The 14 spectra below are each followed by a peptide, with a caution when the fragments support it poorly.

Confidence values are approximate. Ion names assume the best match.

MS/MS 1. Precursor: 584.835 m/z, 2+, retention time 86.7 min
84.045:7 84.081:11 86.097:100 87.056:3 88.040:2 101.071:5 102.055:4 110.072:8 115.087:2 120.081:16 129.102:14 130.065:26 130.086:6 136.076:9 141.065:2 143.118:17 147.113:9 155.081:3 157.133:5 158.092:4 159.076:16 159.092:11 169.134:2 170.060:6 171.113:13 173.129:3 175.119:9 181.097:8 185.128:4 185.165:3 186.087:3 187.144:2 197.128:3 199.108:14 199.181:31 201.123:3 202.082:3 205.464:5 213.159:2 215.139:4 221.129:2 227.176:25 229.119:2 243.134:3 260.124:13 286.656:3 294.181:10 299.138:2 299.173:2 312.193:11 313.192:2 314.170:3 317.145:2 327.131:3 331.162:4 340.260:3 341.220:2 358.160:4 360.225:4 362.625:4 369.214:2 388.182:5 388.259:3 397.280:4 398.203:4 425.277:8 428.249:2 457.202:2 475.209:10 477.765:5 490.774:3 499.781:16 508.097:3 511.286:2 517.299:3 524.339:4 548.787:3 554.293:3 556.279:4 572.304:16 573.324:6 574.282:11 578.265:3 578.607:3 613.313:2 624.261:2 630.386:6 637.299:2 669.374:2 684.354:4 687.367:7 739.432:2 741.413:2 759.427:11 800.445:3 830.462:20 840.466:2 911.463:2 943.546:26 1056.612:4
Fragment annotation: -
Candidate: no confident match

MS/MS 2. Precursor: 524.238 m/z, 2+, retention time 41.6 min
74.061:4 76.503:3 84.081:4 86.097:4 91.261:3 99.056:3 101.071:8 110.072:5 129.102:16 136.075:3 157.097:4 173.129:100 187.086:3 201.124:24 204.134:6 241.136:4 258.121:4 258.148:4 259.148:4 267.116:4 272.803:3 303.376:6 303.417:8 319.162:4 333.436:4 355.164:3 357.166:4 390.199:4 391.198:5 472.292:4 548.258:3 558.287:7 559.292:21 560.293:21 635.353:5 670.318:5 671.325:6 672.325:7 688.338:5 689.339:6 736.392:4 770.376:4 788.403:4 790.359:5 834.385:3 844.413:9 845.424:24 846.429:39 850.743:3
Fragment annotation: -
Candidate: unassigned

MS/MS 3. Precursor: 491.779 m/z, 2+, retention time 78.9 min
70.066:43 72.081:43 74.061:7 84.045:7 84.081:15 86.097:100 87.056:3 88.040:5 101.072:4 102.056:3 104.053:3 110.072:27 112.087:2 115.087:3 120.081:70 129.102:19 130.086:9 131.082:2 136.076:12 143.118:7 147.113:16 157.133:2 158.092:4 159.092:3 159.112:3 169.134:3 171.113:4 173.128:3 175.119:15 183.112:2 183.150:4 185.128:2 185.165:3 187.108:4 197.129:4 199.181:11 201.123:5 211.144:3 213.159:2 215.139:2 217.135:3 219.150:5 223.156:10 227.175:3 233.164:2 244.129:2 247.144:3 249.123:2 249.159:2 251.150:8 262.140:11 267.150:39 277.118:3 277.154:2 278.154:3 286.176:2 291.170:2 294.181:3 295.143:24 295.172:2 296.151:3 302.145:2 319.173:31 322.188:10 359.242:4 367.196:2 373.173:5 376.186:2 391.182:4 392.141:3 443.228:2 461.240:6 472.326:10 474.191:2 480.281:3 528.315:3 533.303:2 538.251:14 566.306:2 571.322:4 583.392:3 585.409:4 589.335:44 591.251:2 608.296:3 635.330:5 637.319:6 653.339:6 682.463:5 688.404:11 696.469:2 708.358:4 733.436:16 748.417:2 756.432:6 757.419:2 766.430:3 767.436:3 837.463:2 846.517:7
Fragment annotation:
147.113 y1 +K
294.181 y2 +F
589.335 y5 +PPT
295.172 y5^2
688.404 y6 +V
295.143 b2 +FF
129.102 y1-H2O
130.086 y1-NH3
277.154 y2-NH3
571.322 y5-H2O
267.150 a2
443.228 int(PPTF)
70.066 imm(P)
72.081 imm(V)
74.061 imm(T)
84.081 imm(K-NH3)
120.081 imm(F)
Candidate: FFVPPTFK [0.35] / anything else [0.65]

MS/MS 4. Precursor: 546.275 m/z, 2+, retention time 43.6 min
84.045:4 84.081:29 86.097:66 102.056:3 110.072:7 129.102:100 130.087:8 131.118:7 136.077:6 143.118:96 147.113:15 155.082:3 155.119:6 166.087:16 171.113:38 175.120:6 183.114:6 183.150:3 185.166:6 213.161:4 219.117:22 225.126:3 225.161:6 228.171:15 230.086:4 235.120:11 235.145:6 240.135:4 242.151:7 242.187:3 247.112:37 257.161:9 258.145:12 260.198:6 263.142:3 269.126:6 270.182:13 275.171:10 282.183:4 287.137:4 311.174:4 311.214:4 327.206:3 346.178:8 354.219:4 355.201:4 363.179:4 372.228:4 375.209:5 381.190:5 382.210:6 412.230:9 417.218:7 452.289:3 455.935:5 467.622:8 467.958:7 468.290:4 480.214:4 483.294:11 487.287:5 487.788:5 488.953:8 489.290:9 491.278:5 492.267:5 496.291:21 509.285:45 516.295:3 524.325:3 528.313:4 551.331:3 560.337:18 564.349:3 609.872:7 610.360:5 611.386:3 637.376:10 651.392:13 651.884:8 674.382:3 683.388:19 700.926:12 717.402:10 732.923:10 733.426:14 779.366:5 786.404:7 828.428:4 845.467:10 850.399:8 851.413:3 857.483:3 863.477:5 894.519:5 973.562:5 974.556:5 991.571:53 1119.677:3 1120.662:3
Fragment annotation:
147.113 y1 +K
480.214 y4 +GEM[Oxidation]
779.366 y7 +GEI
850.399 y8 +A
242.151 b2 +IQ
129.102 y1-H2O
130.087 y1-NH3
786.404 y8-CH4SO
225.126 b2-NH3
84.045 imm(E-H2O)
84.081 imm(K-NH3)
86.097 imm(L/I)
102.056 imm(E)
Candidate: IQAGEIGEM[Oxidation]K [0.25] / anything else [0.75]

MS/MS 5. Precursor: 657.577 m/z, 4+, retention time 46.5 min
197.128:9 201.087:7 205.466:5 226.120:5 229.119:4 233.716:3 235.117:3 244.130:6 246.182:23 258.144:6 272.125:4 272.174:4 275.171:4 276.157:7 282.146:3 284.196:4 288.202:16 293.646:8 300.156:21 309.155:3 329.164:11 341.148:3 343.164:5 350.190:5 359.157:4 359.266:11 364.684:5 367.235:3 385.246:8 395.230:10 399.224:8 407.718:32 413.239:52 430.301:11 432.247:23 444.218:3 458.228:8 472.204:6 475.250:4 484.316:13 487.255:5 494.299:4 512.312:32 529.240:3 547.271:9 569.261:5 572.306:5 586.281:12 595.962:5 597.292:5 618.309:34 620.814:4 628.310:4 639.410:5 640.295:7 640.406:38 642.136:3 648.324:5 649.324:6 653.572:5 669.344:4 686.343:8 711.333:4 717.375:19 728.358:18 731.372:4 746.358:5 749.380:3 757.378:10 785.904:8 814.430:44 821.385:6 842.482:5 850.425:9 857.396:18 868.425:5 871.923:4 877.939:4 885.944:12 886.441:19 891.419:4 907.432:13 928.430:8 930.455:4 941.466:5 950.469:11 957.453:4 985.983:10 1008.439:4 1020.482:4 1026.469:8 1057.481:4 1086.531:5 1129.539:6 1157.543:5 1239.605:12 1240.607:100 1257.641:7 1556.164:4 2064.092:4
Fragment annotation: -
Candidate: no peptide assigned

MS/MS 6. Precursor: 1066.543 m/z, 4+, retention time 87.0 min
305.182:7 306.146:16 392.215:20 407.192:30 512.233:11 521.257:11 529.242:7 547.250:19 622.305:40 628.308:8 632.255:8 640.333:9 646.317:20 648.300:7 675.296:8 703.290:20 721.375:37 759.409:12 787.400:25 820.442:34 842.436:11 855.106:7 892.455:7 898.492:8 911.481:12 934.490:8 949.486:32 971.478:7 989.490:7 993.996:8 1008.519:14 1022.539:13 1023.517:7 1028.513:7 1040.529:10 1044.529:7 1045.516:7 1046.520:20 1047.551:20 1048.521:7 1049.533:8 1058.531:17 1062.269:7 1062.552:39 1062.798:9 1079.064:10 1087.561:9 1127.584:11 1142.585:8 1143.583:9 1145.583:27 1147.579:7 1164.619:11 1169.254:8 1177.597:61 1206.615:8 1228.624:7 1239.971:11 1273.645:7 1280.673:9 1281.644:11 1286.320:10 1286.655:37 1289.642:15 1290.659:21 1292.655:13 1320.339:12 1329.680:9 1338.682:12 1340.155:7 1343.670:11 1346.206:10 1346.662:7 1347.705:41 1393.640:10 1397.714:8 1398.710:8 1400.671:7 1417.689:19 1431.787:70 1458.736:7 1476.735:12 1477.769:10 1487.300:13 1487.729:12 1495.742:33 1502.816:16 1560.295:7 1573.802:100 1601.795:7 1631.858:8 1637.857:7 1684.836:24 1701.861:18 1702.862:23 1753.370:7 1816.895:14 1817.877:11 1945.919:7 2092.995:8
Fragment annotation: -
Candidate: unknown

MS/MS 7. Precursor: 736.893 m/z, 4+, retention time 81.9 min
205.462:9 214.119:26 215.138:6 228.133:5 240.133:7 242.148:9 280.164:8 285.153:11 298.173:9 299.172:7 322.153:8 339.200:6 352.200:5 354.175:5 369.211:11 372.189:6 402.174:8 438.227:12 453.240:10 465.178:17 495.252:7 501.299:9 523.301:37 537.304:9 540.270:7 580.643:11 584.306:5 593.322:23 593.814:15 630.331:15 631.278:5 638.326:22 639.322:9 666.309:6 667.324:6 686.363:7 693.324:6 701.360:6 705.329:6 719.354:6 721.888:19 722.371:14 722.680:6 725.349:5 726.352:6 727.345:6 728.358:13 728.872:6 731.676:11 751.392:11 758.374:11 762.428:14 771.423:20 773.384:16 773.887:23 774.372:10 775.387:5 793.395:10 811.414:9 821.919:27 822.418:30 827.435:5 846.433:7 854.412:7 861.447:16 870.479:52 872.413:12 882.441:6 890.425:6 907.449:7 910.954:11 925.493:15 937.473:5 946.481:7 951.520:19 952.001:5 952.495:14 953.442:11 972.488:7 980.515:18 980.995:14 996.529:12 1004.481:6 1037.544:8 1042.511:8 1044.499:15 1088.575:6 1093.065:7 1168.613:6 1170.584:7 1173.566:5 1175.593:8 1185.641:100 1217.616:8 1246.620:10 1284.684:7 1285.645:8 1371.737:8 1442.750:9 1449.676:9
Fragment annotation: -
Candidate: no peptide assigned

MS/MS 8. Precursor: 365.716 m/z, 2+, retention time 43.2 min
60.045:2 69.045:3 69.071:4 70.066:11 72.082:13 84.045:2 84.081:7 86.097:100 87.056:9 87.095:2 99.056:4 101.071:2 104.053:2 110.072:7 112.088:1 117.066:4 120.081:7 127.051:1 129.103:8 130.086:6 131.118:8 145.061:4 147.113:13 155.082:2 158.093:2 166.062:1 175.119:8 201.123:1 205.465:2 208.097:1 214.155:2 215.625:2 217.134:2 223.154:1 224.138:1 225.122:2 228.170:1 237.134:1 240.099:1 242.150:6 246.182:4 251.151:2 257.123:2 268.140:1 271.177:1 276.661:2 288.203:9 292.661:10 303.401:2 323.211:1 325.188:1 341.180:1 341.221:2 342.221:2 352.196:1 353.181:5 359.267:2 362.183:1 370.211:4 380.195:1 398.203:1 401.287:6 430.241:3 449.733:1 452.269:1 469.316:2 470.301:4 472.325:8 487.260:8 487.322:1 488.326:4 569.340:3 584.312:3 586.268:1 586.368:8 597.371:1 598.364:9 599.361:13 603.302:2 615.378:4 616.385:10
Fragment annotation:
175.119 y1 +R
288.203 y2 +L
401.287 y3 +L
472.325 y4 +A
586.368 y5 +N
145.061 b2 +GS
158.093 y1-NH3
271.177 y2-NH3
569.340 y5-NH3
127.051 b2-H2O
117.066 a2
60.045 imm(S)
86.097 imm(L/I)
87.056 imm(N)
112.088 imm(R-NH3)
Candidate: GSNALLR [0.80] / anything else [0.20]

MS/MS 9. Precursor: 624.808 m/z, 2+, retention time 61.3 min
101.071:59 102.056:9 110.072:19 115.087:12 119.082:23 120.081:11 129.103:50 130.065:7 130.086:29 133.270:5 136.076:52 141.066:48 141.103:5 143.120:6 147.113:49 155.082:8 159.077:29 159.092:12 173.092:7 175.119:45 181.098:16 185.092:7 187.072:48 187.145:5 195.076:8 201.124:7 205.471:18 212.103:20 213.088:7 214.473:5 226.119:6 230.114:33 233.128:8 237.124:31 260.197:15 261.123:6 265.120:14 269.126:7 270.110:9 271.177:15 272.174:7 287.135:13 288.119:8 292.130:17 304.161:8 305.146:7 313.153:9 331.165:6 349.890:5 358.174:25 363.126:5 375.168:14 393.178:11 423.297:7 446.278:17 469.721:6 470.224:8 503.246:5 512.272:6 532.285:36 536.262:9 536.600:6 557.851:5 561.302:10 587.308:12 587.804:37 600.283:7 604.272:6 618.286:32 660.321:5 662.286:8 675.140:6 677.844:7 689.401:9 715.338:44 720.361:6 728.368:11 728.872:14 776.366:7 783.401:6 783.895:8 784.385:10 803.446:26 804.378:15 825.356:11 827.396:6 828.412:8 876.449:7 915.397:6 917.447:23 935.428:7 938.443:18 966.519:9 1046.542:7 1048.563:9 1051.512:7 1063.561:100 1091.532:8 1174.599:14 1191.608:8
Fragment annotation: -
Candidate: no reliable match

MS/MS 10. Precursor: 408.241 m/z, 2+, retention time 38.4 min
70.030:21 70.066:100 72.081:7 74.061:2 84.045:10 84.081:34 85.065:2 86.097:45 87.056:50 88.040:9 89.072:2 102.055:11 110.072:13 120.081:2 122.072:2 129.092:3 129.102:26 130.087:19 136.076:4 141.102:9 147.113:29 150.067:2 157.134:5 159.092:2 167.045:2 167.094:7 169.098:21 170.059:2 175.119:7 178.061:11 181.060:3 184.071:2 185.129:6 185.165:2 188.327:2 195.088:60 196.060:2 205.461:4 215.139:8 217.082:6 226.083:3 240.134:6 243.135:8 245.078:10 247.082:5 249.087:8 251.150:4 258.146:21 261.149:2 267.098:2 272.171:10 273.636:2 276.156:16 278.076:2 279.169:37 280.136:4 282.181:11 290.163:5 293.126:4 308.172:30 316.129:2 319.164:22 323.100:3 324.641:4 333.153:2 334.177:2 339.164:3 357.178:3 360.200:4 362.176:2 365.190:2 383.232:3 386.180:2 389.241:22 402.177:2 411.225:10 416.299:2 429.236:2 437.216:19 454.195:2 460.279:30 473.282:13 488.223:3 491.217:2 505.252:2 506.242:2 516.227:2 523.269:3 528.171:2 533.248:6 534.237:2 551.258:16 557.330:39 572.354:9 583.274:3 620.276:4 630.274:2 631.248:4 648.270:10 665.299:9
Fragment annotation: -
Candidate: no reliable match

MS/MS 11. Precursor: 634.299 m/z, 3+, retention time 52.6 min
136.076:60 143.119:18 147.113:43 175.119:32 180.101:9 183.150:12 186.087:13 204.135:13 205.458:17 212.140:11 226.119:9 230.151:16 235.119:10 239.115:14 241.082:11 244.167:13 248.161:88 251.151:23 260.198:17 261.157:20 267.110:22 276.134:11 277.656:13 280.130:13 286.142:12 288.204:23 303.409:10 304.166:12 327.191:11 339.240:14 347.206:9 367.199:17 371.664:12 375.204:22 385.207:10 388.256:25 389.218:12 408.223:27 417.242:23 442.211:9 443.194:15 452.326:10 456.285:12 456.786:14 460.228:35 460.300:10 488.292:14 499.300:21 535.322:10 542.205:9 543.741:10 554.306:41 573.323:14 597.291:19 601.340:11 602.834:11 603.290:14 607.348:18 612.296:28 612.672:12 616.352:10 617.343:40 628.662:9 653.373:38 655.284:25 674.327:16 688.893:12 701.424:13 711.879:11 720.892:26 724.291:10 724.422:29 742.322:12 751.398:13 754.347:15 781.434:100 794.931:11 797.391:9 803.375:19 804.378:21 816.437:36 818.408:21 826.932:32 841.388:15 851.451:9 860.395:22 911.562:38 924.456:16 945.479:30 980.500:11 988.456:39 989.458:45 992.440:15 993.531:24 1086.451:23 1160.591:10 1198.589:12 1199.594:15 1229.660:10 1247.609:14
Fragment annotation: -
Candidate: none found

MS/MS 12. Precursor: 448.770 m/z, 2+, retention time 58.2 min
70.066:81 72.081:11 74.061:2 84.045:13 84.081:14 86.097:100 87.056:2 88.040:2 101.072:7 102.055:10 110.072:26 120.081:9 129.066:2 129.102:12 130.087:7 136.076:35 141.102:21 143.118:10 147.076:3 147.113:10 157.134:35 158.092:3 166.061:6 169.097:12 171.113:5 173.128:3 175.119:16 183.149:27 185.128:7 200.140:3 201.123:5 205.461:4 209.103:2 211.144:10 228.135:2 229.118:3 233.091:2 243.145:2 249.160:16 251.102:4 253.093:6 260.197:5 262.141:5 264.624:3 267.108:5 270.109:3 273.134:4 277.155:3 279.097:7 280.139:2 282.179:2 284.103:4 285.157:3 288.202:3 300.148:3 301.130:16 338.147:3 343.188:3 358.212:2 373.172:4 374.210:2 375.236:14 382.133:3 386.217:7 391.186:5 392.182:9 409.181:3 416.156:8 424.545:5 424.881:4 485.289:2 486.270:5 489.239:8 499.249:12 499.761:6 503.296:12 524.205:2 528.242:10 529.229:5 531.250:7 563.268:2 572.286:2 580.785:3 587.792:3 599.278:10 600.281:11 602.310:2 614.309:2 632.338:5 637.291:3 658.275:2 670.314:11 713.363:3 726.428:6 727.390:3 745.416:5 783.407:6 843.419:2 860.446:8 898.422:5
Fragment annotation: -
Candidate: not identified

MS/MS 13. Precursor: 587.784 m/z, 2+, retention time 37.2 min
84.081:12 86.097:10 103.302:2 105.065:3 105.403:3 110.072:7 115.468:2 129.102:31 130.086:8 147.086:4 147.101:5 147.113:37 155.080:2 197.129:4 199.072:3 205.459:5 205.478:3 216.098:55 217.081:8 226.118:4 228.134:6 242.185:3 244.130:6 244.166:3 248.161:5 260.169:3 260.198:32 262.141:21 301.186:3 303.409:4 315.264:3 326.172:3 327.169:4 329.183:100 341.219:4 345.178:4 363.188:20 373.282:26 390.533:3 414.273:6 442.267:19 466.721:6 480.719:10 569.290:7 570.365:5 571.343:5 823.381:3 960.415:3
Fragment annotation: -
Candidate: none found

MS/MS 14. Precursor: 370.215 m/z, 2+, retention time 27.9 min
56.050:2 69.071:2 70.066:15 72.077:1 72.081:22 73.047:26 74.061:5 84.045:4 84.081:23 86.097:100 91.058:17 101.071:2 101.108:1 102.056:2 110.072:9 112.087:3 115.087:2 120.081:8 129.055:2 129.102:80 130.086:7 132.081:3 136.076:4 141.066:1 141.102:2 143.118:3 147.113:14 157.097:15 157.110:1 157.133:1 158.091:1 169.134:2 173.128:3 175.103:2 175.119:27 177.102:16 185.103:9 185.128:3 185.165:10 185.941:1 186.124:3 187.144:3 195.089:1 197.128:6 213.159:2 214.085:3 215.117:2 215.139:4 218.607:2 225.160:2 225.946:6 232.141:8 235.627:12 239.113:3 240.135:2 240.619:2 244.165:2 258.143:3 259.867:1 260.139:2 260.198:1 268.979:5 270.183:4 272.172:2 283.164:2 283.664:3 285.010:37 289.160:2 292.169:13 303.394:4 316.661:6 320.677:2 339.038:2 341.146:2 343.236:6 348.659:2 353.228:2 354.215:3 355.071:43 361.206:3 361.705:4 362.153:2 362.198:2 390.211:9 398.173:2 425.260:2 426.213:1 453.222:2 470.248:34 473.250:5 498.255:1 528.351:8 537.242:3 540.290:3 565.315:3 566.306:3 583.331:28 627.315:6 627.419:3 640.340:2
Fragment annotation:
175.119 y1 +R
232.141 y2 +G
470.248 y4 +HT
235.627 y4^2
583.331 y5 +L
292.169 y5^2
320.677 y6^2 +G
157.097 b2 +VG
270.183 b3 +L
565.315 b6 +HTG
157.110 y1-H2O
158.091 y1-NH3
215.117 y2-NH3
453.222 y4-NH3
566.306 y5-NH3
129.102 a2
361.206 precursor-H2O^2
361.705 precursor-NH3^2
239.113 int(HT)
72.081 imm(V)
74.061 imm(T)
86.097 imm(L/I)
110.072 imm(H)
112.087 imm(R-NH3)
Candidate: VGLHTGR [0.20] / GVLHGTR [0.05] / anything else [0.75]

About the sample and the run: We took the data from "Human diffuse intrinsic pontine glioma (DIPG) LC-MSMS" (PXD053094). Material from Homo sapiens was analysed. Whole-cell lysates of DIPG cells immunoprecipitated with anti-Flag affinity gel, eluates run on SDS-PAGE, Coomassie-stained bands excised, in-gel digested and analysed by LC-MS/MS on a Q Exactive HF; database search against human UniProt at 1% FDR. Sample details: material: anti-Flag immunoprecipitate from whole-cell lysate; extract: Flag affinity pull-down, SDS-PAGE gel bands. The protease used was trypsin. Instrument used: Q Exactive HF. Fragmentation used: HCD.